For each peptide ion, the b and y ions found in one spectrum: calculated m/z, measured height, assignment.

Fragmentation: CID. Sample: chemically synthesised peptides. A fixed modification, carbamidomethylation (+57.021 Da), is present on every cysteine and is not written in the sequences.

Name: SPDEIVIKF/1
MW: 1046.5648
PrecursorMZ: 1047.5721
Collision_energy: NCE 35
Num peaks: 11
300.119 2 b3
407.265 4 y3
429.162 11 b4
506.334 12 y4
542.246 33 b5
619.418 7 y5
641.314 100 b6
748.460 17 y6
754.398 76 b7
863.487 19 y7
882.493 23 b8

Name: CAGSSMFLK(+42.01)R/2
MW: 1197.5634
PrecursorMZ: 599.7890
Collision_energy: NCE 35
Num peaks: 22
175.119 6 y1
232.075 22 b2
289.096 20 b3
345.224 32 y2
368.712 2 y5++
376.129 17 b4
412.228 3 y6++
455.744 3 y7++
458.309 35 y3
463.161 6 b5
484.255 4 y8++
512.733 3 b9++
594.201 2 b6
605.377 47 y4
736.417 40 y5
741.269 7 b7
823.449 64 y6
854.354 9 b8
910.482 27 y7
967.503 100 y8
1024.459 13 b9
1038.540 3 y9

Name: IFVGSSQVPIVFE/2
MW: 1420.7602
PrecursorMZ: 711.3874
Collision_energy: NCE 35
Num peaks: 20
261.160 2 b2
295.129 25 y2
360.228 2 b3
394.197 6 y3
417.250 1 b4
504.282 3 b5
507.281 1 y4
591.314 1 b6
604.334 100 y5
703.403 13 y6
719.372 2 b7
818.441 90 b8
831.461 3 y7
915.493 2 b9
918.493 7 y8
1028.578 15 b10
1062.547 5 y10
1127.646 46 b11
1161.615 1 y11
1274.714 6 b12

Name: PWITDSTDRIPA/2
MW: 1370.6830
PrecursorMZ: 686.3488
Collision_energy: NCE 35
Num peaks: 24
284.139 22 b2
300.192 6 y3
397.223 10 b3
456.293 12 y4
488.241 2 y9++
498.271 8 b4
536.757 24 b9++
544.783 3 y10++
571.320 12 y5
593.299 44 b10++
613.298 19 b5
637.822 9 y11++
641.825 73 b11++
672.367 7 y6
700.330 1 b6
759.400 21 y7
801.378 2 b7
874.427 16 y8
916.405 7 b8
975.474 35 y9
1072.506 7 b9
1088.558 29 y10
1185.590 100 b10
1274.638 2 y11

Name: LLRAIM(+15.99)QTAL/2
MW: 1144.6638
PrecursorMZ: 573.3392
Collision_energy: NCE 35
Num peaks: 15
203.139 2 y2
383.277 2 b3
421.749 1 b7++
432.245 2 y4
454.314 1 b4
460.255 2 y8++
472.273 22 b8++
507.792 100 b9++
516.797 2 y9++
567.398 3 b5
714.433 4 b6
842.492 3 b7
919.503 2 y8
943.539 8 b8
1014.576 3 b9

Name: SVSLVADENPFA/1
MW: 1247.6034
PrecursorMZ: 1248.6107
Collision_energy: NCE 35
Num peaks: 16
387.224 2 b4
448.219 10 y4
486.292 12 b5
557.329 5 b6
577.262 8 y5
672.356 15 b7
692.289 9 y6
763.326 44 y7
801.399 25 b8
862.394 33 y8
915.442 100 b9
975.478 17 y9
1012.495 14 b10
1062.510 35 y10
1159.563 33 b11
1161.579 3 y11

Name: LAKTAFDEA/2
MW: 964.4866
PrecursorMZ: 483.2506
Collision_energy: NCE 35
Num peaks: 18
185.128 22 b2
219.098 10 y2
243.158 4 b5++
313.223 10 b3
316.692 4 b6++
334.124 12 y3
374.205 18 b7++
391.190 10 y7++
414.271 74 b4
426.709 26 y8++
438.727 100 b8++
552.230 10 y5
632.377 34 b6
653.278 36 y6
747.404 34 b7
781.373 62 y7
852.410 12 y8
876.446 14 b8

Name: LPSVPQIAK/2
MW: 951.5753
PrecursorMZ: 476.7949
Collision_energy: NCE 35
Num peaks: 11
211.144 9 b2
278.676 4 y5++
298.176 1 b3
397.245 6 b4
420.253 100 y8++
459.293 3 y4
556.345 32 y5
655.414 4 y6
742.446 30 y7
806.477 1 b8
839.499 6 y8

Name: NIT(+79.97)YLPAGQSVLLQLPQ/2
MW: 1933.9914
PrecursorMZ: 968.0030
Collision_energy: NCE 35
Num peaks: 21
357.213 10 y3
485.272 7 y4
572.212 60 b4
598.356 1 y5
685.296 85 b5
711.440 30 y6
782.348 6 b6
810.508 1 y7
853.386 3 b7
897.540 15 y8
1025.599 5 y9
1038.466 9 b9
1082.620 9 y10
1153.658 2 y11
1224.566 28 b11
1250.710 77 y12
1337.650 12 b12
1363.794 100 y13
1450.734 6 b13
1578.793 17 b14
1691.877 31 b15

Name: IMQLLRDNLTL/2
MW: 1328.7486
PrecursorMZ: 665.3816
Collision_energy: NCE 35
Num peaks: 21
233.150 16 y2
245.132 4 b2
346.234 2 y3
373.190 5 b3
479.290 2 y8++
486.274 5 b4
492.768 8 b8++
543.319 30 y9++
549.310 19 b9++
575.304 3 y5
599.359 100 b5
608.840 17 y10++
731.405 14 y6
755.460 9 b6
844.489 9 y7
870.487 4 b7
957.573 9 y8
984.530 10 b8
1085.631 17 y9
1097.614 45 b9
1198.661 2 b10

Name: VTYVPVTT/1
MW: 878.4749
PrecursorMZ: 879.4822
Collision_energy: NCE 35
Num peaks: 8
364.187 2 b3
417.234 100 y4
463.255 13 b4
516.303 7 y5
560.308 7 b5
659.376 21 b6
679.366 6 y6
760.424 26 b7

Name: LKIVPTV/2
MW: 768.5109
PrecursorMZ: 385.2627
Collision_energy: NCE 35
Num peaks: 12
118.086 3 y1
219.134 2 y2
242.186 8 b2
316.187 100 y3
326.723 7 b6++
355.270 3 b3
415.255 4 y4
454.339 100 b4
528.339 7 y5
551.392 2 b5
652.439 20 b6
656.434 1 y6

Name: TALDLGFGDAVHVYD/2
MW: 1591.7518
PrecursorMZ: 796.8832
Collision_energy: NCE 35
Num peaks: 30
286.176 3 b3
297.108 9 y2
396.177 3 y3
401.203 17 b4
514.287 23 b5
533.235 45 y4
571.309 12 b6
596.785 3 y11++
599.299 13 b12++
632.304 13 y5
648.833 24 b13++
654.299 2 y12++
703.341 17 y6
710.841 59 y13++
718.377 37 b7
730.364 100 b14++
746.359 3 y14++
775.398 16 b8
818.368 16 y7
875.389 67 y8
890.425 14 b9
961.463 8 b10
1022.458 36 y9
1060.531 41 b11
1079.479 78 y10
1192.563 27 y11
1197.590 17 b12
1296.658 25 b13
1307.590 20 y12
1420.674 4 y13